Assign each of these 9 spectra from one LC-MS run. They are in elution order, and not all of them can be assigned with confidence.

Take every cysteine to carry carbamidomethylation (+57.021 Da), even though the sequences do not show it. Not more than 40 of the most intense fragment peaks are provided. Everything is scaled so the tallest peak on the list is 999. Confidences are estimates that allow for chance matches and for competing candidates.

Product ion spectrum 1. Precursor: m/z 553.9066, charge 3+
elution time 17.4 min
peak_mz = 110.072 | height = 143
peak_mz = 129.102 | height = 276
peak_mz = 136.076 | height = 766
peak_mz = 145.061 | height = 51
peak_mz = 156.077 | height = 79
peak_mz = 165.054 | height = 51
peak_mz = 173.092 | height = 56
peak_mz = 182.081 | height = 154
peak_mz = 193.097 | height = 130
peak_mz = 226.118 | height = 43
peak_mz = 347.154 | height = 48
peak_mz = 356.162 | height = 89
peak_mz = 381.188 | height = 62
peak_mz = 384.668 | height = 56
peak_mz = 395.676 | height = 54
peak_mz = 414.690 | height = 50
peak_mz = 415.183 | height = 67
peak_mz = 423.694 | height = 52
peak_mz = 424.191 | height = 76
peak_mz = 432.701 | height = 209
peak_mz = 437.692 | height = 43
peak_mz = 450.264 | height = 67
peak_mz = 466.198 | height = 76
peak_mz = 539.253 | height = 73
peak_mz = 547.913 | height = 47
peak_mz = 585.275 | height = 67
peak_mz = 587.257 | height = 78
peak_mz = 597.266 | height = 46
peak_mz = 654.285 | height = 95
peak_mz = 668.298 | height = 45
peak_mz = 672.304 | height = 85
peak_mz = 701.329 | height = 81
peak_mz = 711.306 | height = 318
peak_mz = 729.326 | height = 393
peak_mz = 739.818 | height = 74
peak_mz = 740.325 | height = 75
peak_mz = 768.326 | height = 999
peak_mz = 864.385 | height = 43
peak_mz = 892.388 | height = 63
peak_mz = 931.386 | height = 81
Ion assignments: 182.081 [y1 +Y] | 539.253 [y5] | 654.285 [y6 +D] | 711.306 [y7 +G] | 356.162 [y7^2] | 768.326 [y8 +G] | 384.668 [y8^2] | 931.386 [y9 +Y] | 466.198 [y9^2] | 585.275 [b7] | 672.304 [b8 +S] | 729.326 [b9 +G] | 892.388 [b10 +Y] | 739.818 [b17^2] | 347.154 [y7-H2O^2] | 437.692 [b10-H2O^2] | 701.329 [a9] | 547.913 [parent-H2O^3] | 145.061 [internal-GS] | 136.076 [Imm-Y] | 740.325 [b17^2+i]
Best hit: GGDR[+28.0313]GGGSGYGGDRSGGY, probability 35%

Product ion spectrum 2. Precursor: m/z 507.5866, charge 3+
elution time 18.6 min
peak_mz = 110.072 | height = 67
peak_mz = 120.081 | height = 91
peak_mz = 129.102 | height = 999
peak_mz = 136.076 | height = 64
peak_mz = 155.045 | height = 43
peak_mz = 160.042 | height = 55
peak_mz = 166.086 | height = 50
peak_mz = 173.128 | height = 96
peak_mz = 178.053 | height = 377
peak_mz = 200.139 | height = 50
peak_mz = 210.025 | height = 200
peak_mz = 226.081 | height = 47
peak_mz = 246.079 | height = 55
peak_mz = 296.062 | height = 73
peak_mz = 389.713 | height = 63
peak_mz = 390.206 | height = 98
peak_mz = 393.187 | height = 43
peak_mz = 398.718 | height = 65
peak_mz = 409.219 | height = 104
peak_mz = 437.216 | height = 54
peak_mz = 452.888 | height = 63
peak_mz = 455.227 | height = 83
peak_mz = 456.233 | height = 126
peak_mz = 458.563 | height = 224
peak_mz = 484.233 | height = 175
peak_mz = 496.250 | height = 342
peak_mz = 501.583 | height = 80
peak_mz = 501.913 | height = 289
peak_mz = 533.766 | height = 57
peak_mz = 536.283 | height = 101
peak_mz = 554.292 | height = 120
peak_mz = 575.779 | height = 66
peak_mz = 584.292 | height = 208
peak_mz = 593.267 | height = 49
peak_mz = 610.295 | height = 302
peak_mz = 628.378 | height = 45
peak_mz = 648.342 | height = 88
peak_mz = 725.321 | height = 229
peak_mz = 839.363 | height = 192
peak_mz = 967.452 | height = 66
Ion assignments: 166.086 [y1 +F] | 409.219 [y3 +SR] | 496.250 [y4 +S] | 610.295 [y5 +N] | 725.321 [y6 +D] | 839.363 [y7 +N] | 967.452 [y8 +K] | 484.233 [y8^2] | 533.766 [y9^2 +V] | 584.292 [y10^2 +T] | 648.342 [y11^2 +K] | 155.045 [b2 +GN[-17.0265]] | 226.081 [b3 +A] | 455.227 [b5 +KT] | 554.292 [b6 +V] | 398.718 [b8^2 +KN] | 456.233 [b9^2 +D] | 593.267 [y5-NH3] | 575.779 [y10-NH3^2] | 437.216 [b5-H2O] | 536.283 [b6-H2O] | 389.713 [b8-H2O^2] | 390.206 [b8-NH3^2] | 501.583 [parent-H2O^3] | 501.913 [parent-NH3^3] | 200.139 [internal-AK] | 120.081 [Imm-F]
Best hit: GN[-17.0265]AKTVKNDNSSRF, probability 70%

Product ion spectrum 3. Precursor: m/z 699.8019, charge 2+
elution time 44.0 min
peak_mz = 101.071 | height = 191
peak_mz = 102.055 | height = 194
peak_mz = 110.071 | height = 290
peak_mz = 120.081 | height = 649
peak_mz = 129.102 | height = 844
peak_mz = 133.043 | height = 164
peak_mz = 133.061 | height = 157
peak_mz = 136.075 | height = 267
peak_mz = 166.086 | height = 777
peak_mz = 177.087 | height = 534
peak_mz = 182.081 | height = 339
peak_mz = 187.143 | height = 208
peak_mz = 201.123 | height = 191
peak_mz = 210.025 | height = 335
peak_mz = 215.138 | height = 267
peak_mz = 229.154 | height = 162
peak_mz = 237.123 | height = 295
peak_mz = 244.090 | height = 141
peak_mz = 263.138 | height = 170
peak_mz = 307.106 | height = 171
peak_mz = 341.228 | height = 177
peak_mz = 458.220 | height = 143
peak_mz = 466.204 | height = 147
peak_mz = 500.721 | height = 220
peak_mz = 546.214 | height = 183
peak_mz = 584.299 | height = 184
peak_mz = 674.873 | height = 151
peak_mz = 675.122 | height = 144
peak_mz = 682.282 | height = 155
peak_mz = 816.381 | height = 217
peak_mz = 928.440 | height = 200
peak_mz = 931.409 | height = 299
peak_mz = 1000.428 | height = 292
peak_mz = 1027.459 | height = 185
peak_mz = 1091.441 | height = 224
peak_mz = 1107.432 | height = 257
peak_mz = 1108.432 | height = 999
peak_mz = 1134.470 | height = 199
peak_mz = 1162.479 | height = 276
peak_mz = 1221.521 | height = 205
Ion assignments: 166.086 [y1 +F] | 237.123 [y2 +A] | 341.228 [b3 +RLA] | 816.381 [b8] | 931.409 [b9 +N[+0.9840]] | 466.204 [b9^2] | 1091.441 [b10 +C] | 1162.479 [b11 +A] | 120.081 [Imm-F] | 133.043 [Imm-C(cam)]
Best hit: RLATGSDDN[+0.9840]CAAF, probability 99%
PTMs: deamidation on N9
Theoretical neutral mass: 1397.5881 Da
Matched intensity: 29%
Source protein: WD repeat-containing protein 1 (WDR1, O75083)

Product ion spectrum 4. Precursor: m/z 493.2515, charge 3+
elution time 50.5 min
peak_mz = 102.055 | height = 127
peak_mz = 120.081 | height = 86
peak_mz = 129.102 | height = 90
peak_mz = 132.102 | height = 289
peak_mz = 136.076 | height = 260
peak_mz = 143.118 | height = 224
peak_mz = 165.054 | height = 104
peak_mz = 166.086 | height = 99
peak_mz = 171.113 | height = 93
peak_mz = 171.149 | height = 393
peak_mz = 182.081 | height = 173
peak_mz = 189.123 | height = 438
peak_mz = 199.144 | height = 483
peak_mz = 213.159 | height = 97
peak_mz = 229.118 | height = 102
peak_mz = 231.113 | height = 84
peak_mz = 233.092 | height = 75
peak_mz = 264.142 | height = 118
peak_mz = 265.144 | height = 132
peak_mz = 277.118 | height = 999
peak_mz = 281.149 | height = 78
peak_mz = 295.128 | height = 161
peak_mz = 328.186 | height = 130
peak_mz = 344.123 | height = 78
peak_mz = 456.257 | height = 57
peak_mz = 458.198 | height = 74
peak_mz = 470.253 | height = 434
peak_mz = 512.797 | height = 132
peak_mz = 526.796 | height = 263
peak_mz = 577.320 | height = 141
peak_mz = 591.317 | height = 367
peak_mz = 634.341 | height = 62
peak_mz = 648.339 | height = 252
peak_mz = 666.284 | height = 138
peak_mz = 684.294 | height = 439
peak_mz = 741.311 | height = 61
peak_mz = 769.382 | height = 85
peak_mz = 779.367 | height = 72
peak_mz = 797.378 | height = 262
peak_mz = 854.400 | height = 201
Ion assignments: 182.081 [y1 +Y] | 470.253 [b8^2] | 526.796 [b9^2 +L] | 591.317 [b10^2 +E] | 648.339 [b11^2 +N] | 102.055 [Imm-E] | 136.076 [Imm-Y]
Best hit: RGTPERIELENY isolated at M+1, probability 90%
PTMs: none
Theoretical neutral mass: 1475.7369 Da
Matched intensity: 24%
Source protein: [F-actin]-monooxygenase MICAL3 (MICAL3, Q7RTP6)

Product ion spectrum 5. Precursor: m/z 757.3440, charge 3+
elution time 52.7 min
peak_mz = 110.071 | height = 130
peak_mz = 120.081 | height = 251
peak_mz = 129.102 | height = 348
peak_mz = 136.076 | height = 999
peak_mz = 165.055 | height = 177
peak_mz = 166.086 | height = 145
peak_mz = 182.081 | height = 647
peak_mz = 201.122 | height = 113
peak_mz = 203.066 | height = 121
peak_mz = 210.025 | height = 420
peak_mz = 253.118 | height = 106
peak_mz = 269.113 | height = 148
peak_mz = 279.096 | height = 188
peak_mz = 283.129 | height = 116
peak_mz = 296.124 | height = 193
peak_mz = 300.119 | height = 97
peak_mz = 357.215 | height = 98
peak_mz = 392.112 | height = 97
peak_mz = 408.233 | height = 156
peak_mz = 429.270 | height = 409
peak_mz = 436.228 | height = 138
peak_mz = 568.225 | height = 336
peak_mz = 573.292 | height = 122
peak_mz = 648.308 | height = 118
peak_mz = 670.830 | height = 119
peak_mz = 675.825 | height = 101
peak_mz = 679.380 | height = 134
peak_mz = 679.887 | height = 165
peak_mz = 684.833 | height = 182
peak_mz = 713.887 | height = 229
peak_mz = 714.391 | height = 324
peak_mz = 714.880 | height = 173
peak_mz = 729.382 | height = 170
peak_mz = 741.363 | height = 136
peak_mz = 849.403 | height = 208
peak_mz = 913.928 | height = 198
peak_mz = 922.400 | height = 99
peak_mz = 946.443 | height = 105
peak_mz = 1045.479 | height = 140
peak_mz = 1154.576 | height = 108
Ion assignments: 182.081 [y1 +Y] | 296.124 [y2 +N] | 436.228 [b4] | 648.308 [b6 +PD] | 684.833 [b12^2] | 741.363 [b13^2 +I] | 849.403 [b15^2 +TD] | 913.928 [b16^2 +E] | 279.096 [y2-NH3] | 675.825 [b12-H2O^2] | 408.233 [a4] | 392.112 [internal-DEM[+15.9949]] | 110.071 [Imm-H] | 136.076 [Imm-Y]
Best hit: IANHPDYKQDSVITDEM[+15.9949]NY isolated at M+1, probability 90%
PTMs: oxidation on M17
Theoretical neutral mass: 2268.0005 Da
Matched intensity: 42%
Source protein: Glutamate--cysteine ligase catalytic subunit (GCLC, P48506)

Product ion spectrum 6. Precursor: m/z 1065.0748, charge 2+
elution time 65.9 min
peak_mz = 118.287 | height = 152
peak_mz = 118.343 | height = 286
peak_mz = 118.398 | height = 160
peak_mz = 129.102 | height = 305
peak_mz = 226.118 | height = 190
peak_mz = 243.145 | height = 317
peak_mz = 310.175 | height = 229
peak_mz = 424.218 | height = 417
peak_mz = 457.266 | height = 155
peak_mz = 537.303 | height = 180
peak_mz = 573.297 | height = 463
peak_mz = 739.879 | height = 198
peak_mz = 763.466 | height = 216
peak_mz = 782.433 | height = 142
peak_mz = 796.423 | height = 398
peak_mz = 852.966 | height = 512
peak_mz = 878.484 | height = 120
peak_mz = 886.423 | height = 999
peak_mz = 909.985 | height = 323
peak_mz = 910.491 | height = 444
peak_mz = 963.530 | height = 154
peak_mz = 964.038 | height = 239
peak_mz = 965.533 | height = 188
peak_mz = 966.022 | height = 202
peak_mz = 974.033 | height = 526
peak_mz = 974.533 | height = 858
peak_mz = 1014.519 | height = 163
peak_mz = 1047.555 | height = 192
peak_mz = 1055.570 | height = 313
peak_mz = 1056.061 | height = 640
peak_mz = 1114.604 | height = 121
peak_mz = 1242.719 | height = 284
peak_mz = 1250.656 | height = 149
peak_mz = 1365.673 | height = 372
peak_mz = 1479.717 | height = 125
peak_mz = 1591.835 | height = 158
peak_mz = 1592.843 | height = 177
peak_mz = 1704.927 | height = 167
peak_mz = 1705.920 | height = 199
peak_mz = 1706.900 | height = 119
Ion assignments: 310.175 [y2 +KY] | 424.218 [y3 +N] | 537.303 [y4 +I] | 763.466 [y6 +LL] | 1242.719 [y10] | 963.530 [y16^2] | 573.297 [b5] | 886.423 [b8 +PTD] | 1014.519 [b9 +K] | 1250.656 [b11 +HV] | 1365.673 [b12 +D] | 739.879 [b13^2 +L] | 1591.835 [b14 +L] | 796.423 [b14^2] | 1704.927 [b15 +I] | 852.966 [b15^2] | 909.985 [b16^2 +N] | 974.033 [b17^2 +K] | 1055.570 [parent-H2O^2] | 1056.061 [parent-NH3^2] | 243.145 [internal-NK] | 910.491 [b16^2+i] | 964.038 [y16^2+i] | 974.533 [b17^2+i] | 1592.843 [b14+i] | 1705.920 [b15+i]
Best hit: SDRTIPTDKHVDLLINKY isolated at M+1, probability 99%
PTMs: none
Theoretical neutral mass: 2127.1324 Da
Matched intensity: 79%
Source protein: Sterol carrier protein 2 (SCP2, P22307)

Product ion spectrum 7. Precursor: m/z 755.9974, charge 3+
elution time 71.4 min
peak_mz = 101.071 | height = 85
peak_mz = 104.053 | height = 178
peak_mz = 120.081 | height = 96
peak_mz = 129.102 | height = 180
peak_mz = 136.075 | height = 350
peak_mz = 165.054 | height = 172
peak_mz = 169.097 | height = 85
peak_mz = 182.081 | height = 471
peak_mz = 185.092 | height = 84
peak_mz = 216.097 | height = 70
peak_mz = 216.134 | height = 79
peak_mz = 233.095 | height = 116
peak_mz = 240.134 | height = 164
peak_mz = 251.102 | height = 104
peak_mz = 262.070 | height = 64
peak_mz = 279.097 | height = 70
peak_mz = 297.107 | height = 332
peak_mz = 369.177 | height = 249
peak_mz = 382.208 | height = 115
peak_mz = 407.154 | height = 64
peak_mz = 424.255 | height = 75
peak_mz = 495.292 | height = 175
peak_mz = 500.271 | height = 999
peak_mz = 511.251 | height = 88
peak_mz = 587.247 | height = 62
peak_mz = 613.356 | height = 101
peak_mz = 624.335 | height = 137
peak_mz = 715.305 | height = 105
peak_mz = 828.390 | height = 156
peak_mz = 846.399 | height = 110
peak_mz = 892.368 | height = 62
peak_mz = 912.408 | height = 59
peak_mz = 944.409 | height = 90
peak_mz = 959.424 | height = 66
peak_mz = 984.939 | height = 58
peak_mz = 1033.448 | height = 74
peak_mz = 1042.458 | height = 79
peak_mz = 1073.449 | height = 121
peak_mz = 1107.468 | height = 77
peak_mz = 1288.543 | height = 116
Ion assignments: 182.081 [y1 +Y] | 297.107 [y2 +D] | 944.409 [y7] | 1073.449 [y8 +E] | 1288.543 [y10 +SQ] | 959.424 [y15^2] | 846.399 [b7] | 984.939 [b16^2] | 1042.458 [b17^2 +D] | 279.097 [y2-H2O] | 407.154 [y3-H2O] | 587.247 [b5-H2O] | 715.305 [b6-H2O] | 828.390 [b7-H2O] | 912.408 [b15-NH3^2] | 1033.448 [b17-H2O^2] | 233.095 [a2] | 216.097 [internal-SQ] | 216.134 [internal-SK] | 101.071 [Imm-Q] | 104.053 [Imm-M] | 120.081 [Imm-F] | 136.075 [Imm-Y]
Best hit: EMSKEQLMSQEERSFQDY isolated at M+1, probability 90%
PTMs: none
Theoretical neutral mass: 2263.9725 Da
Matched intensity: 51%
Source protein: Guanine nucleotide-binding protein-like 1 (GNL1, P36915)

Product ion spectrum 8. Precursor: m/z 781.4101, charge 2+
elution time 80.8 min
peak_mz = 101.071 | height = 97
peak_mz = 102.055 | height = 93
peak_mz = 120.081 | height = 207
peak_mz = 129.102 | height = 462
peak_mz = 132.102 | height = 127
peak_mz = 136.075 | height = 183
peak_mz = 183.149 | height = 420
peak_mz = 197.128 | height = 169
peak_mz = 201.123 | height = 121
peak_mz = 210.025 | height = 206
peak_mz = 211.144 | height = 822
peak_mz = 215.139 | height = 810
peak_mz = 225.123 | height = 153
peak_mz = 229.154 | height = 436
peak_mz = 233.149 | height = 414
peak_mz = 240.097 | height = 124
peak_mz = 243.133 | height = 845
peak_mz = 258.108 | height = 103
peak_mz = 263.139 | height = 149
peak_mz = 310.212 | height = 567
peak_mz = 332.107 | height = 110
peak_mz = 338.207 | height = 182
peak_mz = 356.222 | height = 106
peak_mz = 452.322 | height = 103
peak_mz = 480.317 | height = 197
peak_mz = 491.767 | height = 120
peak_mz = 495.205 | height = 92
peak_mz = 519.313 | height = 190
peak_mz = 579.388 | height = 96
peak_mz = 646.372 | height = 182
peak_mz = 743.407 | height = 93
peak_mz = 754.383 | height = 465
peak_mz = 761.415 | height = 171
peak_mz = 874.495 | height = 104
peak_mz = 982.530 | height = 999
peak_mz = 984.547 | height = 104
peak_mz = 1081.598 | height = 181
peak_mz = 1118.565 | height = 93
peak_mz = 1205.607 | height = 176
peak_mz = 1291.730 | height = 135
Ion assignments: 132.102 [y1 +L] | 233.149 [y2 +T] | 519.313 [y5 +KSA] | 761.415 [y7 +NQ] | 874.495 [y8 +L] | 1118.565 [y10 +DE] | 1205.607 [y11 +S] | 243.133 [b2 +EL] | 356.222 [b3 +L] | 743.407 [y7-H2O] | 225.123 [b2-H2O] | 338.207 [b3-H2O] | 102.055 [a1] | 215.139 [a2] | 332.107 [internal-SDE] | 101.071 [Imm-Q]
Best hit: ELLSDELNQKSATL isolated at M+1, probability 99%
PTMs: none
Theoretical neutral mass: 1559.8043 Da
Matched intensity: 36%
Source protein: Kinesin-1 heavy chain (KIF5B, P33176)

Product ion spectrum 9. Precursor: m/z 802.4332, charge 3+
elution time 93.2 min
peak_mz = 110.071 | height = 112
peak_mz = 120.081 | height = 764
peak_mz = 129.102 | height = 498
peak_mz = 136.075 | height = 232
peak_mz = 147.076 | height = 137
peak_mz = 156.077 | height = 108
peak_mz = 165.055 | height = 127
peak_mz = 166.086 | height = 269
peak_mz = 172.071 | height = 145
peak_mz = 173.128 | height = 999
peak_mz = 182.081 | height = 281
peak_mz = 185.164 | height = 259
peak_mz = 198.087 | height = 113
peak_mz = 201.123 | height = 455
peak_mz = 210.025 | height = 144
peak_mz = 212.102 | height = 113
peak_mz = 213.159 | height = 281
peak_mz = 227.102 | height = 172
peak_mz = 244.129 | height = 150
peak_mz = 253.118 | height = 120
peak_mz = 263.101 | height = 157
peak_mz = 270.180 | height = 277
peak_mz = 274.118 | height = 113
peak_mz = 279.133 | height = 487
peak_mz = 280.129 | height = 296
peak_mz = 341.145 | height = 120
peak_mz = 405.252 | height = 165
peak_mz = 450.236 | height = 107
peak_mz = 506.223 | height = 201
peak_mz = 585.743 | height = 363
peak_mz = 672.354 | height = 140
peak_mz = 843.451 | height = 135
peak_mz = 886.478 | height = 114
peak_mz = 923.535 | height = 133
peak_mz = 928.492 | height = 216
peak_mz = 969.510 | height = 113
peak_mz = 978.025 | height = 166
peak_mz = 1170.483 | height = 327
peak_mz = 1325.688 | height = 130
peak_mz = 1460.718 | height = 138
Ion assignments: 166.086 [y1 +F] | 280.129 [y2 +N] | 450.236 [y4 +IG] | 201.123 [b2 +TV] | 672.354 [b6] | 886.478 [b8 +TL] | 263.101 [y2-NH3] | 173.128 [a2] | 244.129 [internal-ATA] | 270.180 [internal-IGV] | 120.081 [Imm-F]
Best hit: TVDKDITLTNDKPATAIGVIGNF isolated at M+2, probability 75%; or TVDKDITLTN[+0.9840]DKPATAIGVIGNF isolated at M+1, probability 15%
Source protein: Kinesin-1 heavy chain (KIF5B, P33176)

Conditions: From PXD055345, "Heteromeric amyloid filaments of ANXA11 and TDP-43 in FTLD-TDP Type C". The material is from Homo sapiens. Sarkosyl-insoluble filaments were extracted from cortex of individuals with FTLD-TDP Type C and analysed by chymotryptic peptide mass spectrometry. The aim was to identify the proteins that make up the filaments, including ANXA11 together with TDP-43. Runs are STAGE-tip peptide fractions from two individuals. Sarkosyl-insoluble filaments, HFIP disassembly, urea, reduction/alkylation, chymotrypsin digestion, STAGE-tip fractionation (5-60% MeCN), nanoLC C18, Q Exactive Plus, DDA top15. Experimental condition: material: prefrontal cortex, sarkosyl-insoluble filament extract; clinical group: FTLD-TDP type C; extract: sarkosyl-insoluble, chymotrypsin digest; fraction: 1. The peptides come from proteins digested with chymotrypsin. Instrument: Q Exactive Plus, HCD.